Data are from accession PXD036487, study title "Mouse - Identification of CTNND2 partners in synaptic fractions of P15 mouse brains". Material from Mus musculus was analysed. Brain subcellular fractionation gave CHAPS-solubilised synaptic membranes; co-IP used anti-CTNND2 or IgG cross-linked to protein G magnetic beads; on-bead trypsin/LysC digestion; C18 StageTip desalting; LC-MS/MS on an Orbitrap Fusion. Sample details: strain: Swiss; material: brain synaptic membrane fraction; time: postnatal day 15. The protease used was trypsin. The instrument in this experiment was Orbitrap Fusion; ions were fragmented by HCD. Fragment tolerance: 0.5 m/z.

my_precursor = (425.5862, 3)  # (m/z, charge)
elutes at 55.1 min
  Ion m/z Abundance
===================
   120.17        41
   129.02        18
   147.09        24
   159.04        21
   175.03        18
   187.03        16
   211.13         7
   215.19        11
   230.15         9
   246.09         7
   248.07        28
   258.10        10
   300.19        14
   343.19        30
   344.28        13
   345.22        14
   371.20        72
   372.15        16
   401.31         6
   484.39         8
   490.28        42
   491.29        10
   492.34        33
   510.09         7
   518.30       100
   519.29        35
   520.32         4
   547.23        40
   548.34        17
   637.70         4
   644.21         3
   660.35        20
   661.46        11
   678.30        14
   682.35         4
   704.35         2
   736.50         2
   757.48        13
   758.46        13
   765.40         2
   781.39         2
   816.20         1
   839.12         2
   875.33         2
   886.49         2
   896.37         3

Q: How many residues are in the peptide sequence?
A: 11 amino acid residues.

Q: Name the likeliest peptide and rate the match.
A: RTIFPLGELTK, probability 99%

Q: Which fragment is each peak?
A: 120.17 is immonium F | 129.02 is a1 or y1-H2O | 147.09 is y1 | 230.15 is a2 or y2-H2O | 246.09 is y4^2 | 248.07 is y2 | 258.10 is b2 | 343.19 is a3 | 371.20 is b3 | 372.15 is b3 iso1 | 490.28 is y4 | 491.29 is y4 iso1 | 518.30 is b4 | 519.29 is b4 iso1 | 547.23 is y5 | 548.34 is y5 iso1 | 660.35 is y6 | 757.48 is y7